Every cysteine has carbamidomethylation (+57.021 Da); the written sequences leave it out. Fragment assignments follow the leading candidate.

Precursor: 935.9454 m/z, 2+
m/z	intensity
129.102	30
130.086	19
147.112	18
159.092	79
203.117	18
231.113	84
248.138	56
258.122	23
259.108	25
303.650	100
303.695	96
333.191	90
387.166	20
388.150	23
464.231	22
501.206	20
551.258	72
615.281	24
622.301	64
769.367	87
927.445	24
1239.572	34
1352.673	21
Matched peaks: y1 +K at 147.112; y2 +W at 333.191; y3 +M at 464.231; y4 +S at 551.258; y5 +A at 622.301; y6 +F at 769.367; y10 at 1239.572; y11 +L at 1352.673; y1-H2O at 129.102; y1-NH3 at 130.086; b2-H2O at 258.122; b2-NH3 at 259.108; b3-H2O at 387.166; b3-NH3 at 388.150; b4-H2O at 501.206; b5-NH3 at 615.281; a2 at 248.138; imm. W at 159.092
Proposed sequence: QFENLNDQLFASMWK
P(correct): 99%
Modified residues: none | Chemical formula: C85H123N21O25S | Calculated monoisotopic mass: 1869.8720 Da | Bond coverage: 8 of 14 | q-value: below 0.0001 | Protein match: ABC transporter ATP-binding protein (IGS65_003580, A0AAX1K4F0) | Residues: 229-243

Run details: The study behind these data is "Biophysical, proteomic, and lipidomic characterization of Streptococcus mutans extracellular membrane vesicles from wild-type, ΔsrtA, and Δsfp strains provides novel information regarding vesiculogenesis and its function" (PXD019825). Sample origin: Streptococcus mutans serotype C. The proteins had been digested by trypsin. Instrument of acquisition: Q Exactive HF.